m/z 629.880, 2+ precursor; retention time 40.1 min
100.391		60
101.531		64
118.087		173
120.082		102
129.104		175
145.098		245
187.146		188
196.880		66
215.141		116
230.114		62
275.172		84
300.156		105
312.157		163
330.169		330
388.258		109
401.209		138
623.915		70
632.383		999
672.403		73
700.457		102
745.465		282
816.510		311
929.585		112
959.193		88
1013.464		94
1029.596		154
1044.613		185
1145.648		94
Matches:
- ITDLAIPFLQK (prob. 0.99)
Chemical formula: C60H99N13O16 | Theoretical neutral mass: 1257.7333 Da
Annotated peaks:
100.391		60 (?)
101.531		64 (?)
118.087		173 (?)
120.082		102 (F immonium)
129.104		175 (y1-H2O)
145.098		245 (?)
187.146		188 (a2)
196.880		66 (?)
215.141		116 (b2)
230.114		62 (?)
275.172		84 (y2)
300.156		105 (internal DLA)
312.157		163 (b3-H2O)
330.169		330 (b3)
388.258		109 (y3)
401.209		138 (?)
623.915		70 (?)
632.383		999 (y5)
672.403		73 (?)
700.457		102 (?)
745.465		282 (y6)
816.510		311 (y7)
929.585		112 (y8)
959.193		88 (?)
1013.464		94 (?)
1029.596		154 (?)
1044.613		185 (y9)
1145.648		94 (y10)

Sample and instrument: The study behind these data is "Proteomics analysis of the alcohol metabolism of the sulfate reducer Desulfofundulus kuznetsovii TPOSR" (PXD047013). organism=Desulfofundulus sp. TPOSR. Experimental condition: strain: TPOSR (DSM 110707); genome: GCF_011393055.1; material: cells; treatment: methanol (20 mM) as electron donor; time: mid-exponential phase. enzyme=trypsin. The fragmentation method was HCD, and the measurements were made on Orbitrap Exploris 480.